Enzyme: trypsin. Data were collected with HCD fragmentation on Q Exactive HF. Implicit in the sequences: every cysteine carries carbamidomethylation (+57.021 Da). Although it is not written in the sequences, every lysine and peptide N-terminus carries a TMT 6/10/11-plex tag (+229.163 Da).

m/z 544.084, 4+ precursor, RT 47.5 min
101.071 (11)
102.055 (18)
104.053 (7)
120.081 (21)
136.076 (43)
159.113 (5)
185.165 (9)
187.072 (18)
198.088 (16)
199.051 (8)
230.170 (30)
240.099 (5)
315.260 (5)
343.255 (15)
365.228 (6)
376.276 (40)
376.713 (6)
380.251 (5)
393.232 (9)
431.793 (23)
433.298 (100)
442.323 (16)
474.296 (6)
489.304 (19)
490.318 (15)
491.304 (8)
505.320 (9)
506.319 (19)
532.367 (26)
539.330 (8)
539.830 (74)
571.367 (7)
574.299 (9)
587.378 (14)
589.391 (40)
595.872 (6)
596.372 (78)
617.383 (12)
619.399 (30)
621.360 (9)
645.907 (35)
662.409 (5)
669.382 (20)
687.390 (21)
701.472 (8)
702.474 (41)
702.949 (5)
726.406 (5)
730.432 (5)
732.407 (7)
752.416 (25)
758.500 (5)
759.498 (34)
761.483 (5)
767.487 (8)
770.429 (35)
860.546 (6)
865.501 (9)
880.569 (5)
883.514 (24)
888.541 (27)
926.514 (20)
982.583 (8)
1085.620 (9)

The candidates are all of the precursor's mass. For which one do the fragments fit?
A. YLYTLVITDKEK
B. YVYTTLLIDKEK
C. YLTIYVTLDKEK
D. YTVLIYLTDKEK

Selected: A, YLYTLVITDKEK.

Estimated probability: 0.99
Annotated peaks: 596.372 y_6^2, 539.830 y_5^2, 136.076 imm(Y), 376.276 y_1, 645.907 y_7^2, 770.429 b_4, 230.170 intact tag, 752.416 b_4-18, 883.514 b_5, 431.793 y_3^2, 669.382 b_3, 506.319 b_2, 489.304 y_4^2, 102.055 imm(E), 865.501 b_5-18, 505.320 y_2, 393.232 b_1, 982.583 b_6